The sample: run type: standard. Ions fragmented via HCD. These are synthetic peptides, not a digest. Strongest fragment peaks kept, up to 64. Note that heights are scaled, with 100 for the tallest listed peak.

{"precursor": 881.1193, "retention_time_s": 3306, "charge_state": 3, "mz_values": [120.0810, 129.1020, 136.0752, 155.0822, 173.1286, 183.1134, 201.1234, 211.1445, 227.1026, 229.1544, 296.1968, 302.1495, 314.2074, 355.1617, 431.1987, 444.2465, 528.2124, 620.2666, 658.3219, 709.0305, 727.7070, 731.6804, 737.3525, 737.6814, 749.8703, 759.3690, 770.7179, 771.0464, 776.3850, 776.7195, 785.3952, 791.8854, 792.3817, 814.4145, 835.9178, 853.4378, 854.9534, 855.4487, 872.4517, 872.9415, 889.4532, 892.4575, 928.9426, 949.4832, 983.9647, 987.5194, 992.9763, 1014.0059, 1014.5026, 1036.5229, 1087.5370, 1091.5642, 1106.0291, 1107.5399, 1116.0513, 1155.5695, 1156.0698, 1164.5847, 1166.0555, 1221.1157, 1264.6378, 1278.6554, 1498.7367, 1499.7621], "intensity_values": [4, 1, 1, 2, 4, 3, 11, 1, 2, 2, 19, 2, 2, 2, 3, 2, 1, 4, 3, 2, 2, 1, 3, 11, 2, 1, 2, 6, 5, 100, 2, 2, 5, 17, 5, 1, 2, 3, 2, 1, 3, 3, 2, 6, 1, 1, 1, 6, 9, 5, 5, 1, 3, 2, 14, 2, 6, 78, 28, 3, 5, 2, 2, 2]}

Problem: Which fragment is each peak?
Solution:
* 120.0810 = immonium F
* 136.0752 = immonium Y
* 155.0822 = int. PG
* 173.1286 = a2
* 183.1134 = b2-18
* 201.1234 = b2
* 211.1445 = int. LP
* 296.1968 = b3-18
* 302.1495 = int. PGF
* 314.2074 = b3
* 620.2666 = y6
* 658.3219 = int. PGFENL
* 749.8703 = y13^2
* 776.3850 = y14-18^2
* 776.7195 = y21^3
* 785.3952 = y14^2
* 814.4145 = y22^3
* 835.9178 = y15^2
* 889.4532 = y8
* 892.4575 = y16^2
* 949.4832 = y17^2
* 1014.0059 = y18^2
* 1014.5026 = y18^2+i
* 1036.5229 = y9
* 1087.5370 = y19^2
* 1107.5399 = y20-17^2
* 1116.0513 = y20^2
* 1155.5695 = y21-18^2
* 1156.0698 = y21-17^2
* 1164.5847 = y21^2
* 1221.1157 = y22^2
* 1264.6378 = y23^2
* 1278.6554 = y11
* 1498.7367 = y13

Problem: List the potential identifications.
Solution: LSLPGFENLTAGYNKFLRPNFGGE (firm, 99%)